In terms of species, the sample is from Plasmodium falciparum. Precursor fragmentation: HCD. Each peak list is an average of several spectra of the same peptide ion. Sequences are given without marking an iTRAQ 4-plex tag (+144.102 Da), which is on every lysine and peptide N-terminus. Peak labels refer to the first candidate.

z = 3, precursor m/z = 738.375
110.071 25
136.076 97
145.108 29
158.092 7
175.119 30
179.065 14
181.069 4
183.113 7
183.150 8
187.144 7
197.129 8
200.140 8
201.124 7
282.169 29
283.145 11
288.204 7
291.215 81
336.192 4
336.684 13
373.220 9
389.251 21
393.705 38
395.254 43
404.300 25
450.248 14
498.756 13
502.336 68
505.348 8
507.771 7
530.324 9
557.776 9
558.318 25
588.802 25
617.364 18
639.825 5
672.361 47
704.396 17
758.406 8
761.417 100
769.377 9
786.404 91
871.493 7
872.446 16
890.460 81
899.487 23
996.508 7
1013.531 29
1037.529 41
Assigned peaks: 175.119: y1, 288.204: y2, 389.251: y3, 502.336: y4, 617.364: y5, 704.396: y6, 761.417: y7, 890.460: y8, 1037.529: y9, 282.169: b1, 395.254: b2, 558.318: b3, 672.361: b4, 336.684: b4++, 786.404: b5, 393.705: b5++, 899.487: b6, 450.248: b6++, 1013.531: b7, 588.802: b8++, 158.092: y1-NH3, 872.446: y8-H2O, 769.377: b5-NH3, 996.508: b7-NH3, 498.756: b7-NH3++, 530.324: a3, 758.406: a5, 871.493: a6, 110.071: imm. H, 136.076: imm. Y, 145.108: whole tag
Hits:
#1 HIYNNLNYFEGSDITLR (0.99)
Modifications: only the fixed ones
Formula: C97[13C]3H149N26[15N]O30
Theoretical neutral mass: 2212.1035 Da
Bond coverage: 16 of 16
Order taken from the database: none